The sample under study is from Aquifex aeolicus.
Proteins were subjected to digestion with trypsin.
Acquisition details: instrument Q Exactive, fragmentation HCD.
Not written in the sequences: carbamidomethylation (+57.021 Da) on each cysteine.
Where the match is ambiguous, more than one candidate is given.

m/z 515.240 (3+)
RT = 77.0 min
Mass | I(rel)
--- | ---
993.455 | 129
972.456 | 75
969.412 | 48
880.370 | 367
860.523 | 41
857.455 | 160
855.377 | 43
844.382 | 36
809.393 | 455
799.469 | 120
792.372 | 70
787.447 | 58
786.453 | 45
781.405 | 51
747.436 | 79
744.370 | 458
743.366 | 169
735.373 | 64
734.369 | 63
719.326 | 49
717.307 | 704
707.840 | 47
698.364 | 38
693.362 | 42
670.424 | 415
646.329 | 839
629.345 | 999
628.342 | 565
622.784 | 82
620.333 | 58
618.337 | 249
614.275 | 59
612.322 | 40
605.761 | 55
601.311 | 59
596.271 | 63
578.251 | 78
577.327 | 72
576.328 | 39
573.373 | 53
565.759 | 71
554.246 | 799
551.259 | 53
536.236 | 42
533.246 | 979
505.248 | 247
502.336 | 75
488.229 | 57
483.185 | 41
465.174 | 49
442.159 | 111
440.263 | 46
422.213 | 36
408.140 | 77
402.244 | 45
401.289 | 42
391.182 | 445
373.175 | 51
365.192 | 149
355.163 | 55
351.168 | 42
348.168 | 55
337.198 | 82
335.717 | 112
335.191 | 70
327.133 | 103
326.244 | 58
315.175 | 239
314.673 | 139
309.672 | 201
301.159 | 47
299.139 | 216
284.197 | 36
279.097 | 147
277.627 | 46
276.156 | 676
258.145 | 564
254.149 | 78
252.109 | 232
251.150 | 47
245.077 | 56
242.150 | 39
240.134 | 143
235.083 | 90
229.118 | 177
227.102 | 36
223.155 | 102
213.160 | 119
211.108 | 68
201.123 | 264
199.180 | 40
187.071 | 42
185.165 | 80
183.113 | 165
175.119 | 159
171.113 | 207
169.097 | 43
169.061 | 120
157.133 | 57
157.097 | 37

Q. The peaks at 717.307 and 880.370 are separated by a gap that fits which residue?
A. The gap comes to 163.063. The residue that fits is tyrosine (Y), residue mass 163.063.

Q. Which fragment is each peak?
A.
y2	276.156
y3	391.182
y4	554.246
y4^2+	277.627
y5	717.307
y6	880.370
y7	993.455
y8^2+	565.759
y9^2+	622.784
y11^2+	707.840
b2	187.071
b5	551.259
y2-H2O	258.145
y3-H2O	373.175
y4-H2O	536.236
y7-H2O^2+	488.229
y9-NH3^2+	614.275
b2-H2O	169.061
b5-H2O	533.246
b6-H2O	646.329
b7-H2O	809.393
b8-H2O	972.456
internal GL	171.113
internal HI-CO	223.155
internal DE	245.077
internal HI	251.150
internal NH	252.109
internal YD	279.097
internal YY-CO	299.139
internal YY	327.133
internal LNH	365.192
internal YDE	408.140
internal GLNH	422.213
internal YYD	442.159

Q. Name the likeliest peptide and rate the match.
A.
1. EGLNHIYYYDEK [99%]

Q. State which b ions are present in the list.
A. b2 and b5.

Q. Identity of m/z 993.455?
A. mz=993.455; ion=y7; description=the last 7 residues (IYYYDEK), charge 1+

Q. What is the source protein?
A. Uncharacterized protein aq_545 (aq_545, O66822), residues 240 to 251.